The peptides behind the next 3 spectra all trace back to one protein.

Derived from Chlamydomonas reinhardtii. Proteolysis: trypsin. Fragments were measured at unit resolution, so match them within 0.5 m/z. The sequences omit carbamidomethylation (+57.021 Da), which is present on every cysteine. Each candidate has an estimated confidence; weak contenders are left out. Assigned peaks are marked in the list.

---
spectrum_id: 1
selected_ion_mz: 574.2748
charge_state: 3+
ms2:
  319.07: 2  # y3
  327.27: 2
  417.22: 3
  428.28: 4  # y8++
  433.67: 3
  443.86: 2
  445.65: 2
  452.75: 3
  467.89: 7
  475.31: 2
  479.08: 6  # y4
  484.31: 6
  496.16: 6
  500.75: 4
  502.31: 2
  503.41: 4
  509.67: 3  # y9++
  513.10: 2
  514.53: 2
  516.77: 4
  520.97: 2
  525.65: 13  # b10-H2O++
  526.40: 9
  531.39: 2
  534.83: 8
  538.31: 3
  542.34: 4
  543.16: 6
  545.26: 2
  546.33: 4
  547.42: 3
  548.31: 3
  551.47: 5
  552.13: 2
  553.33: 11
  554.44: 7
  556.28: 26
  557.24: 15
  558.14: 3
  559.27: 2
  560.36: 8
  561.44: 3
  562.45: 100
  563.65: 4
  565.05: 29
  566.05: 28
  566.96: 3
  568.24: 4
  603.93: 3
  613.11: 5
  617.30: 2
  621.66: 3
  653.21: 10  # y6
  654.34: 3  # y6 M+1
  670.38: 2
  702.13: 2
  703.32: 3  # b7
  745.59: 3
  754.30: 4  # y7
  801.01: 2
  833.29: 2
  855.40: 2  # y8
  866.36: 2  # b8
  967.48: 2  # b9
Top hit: INAHPAVYTTSSCSGR (99%)

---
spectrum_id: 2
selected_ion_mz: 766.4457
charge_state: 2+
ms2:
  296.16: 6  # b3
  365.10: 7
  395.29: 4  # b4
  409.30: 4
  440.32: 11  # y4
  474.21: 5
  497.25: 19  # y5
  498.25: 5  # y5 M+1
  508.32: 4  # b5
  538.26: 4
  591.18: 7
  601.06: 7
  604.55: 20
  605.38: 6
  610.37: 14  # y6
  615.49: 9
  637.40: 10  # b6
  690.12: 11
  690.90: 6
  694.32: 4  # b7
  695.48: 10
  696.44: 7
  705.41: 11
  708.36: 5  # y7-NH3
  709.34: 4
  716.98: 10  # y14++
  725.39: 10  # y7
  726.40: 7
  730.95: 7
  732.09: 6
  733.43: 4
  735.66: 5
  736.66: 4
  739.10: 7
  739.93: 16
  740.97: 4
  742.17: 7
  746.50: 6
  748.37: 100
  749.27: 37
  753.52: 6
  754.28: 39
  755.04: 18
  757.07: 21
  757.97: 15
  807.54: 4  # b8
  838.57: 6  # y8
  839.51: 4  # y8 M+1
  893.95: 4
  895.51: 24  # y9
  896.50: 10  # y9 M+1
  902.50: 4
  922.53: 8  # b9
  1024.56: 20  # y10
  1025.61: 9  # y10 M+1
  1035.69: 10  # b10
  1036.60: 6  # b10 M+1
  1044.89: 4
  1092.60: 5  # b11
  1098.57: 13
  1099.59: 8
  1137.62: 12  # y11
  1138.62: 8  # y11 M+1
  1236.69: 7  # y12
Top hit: VPVVLEGLDLGPAPR (99%)

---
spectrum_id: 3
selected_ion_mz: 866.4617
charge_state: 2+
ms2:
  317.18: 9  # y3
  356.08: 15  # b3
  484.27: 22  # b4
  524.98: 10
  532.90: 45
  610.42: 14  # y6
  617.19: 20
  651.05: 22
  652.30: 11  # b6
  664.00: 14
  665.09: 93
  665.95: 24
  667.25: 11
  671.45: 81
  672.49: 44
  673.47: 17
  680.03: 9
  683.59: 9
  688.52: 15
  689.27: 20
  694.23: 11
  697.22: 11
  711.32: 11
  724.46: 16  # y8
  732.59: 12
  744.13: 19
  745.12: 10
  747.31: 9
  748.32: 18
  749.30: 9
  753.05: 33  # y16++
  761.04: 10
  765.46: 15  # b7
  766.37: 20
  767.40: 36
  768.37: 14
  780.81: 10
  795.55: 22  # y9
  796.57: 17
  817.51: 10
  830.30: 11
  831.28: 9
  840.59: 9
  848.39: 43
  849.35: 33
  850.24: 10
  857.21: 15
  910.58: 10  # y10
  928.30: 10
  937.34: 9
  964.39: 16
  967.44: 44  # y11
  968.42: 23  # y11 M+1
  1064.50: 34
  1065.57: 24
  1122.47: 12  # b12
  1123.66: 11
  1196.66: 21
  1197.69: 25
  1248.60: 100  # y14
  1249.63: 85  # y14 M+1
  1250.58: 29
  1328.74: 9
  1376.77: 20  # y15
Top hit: NLQQPALGDAGGPPVAAR (99%)

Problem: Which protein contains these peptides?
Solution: Uncharacterized protein (CHLRE_14g626634v5, A0A2K3CYD6).